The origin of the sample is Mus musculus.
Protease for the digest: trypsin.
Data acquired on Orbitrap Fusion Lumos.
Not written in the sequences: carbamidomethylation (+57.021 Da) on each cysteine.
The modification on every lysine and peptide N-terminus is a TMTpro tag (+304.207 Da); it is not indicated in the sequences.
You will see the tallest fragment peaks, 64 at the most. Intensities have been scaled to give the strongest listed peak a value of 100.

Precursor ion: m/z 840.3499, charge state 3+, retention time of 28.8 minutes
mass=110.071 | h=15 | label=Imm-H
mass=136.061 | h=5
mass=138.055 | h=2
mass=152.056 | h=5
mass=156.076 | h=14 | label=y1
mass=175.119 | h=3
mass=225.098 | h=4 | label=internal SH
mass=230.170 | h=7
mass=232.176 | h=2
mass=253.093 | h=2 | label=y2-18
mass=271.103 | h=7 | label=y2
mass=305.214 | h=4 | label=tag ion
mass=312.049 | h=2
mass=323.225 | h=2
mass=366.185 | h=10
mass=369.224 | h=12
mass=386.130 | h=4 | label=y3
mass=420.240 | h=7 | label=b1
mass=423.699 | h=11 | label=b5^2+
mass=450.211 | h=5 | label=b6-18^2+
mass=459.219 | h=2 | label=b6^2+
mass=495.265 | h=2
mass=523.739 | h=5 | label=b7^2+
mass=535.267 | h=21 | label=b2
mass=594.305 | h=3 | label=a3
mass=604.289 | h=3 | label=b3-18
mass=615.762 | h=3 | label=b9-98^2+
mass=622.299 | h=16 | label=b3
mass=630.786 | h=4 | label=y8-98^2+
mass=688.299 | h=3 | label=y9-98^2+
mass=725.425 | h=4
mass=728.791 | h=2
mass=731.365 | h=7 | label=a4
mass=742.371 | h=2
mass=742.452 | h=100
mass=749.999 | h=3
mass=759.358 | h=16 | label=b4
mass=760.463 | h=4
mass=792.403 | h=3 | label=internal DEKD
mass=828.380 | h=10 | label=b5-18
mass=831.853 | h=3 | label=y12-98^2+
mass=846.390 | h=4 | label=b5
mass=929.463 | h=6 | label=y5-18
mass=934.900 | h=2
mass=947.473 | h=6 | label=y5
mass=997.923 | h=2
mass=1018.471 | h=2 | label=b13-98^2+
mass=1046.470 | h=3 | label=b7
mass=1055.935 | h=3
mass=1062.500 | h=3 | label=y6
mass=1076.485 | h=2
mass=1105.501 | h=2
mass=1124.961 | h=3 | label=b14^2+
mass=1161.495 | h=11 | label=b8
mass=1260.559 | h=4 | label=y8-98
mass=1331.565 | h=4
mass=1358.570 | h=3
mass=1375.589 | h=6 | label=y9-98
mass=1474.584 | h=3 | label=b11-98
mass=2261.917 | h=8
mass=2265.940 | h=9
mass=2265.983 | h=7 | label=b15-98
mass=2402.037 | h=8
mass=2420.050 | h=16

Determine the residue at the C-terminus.
H, histidine.

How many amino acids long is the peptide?
Peptide length = 16 residues.

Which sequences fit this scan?
DDSHSAEDS[+79.9663]EDEKDDH
Estimated probability: 99%

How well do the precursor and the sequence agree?
The mass error is +0.5 ppm, as the calculated m/z is 840.3495.

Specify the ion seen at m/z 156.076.
m/z 156.076 is identified as y1, representing the last residue (H), charge 1+.

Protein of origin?
Nuclear ubiquitous casein and cyclin-dependent kinase substrate 1 (Nucks1, Q80XU3), residues 71 to 86.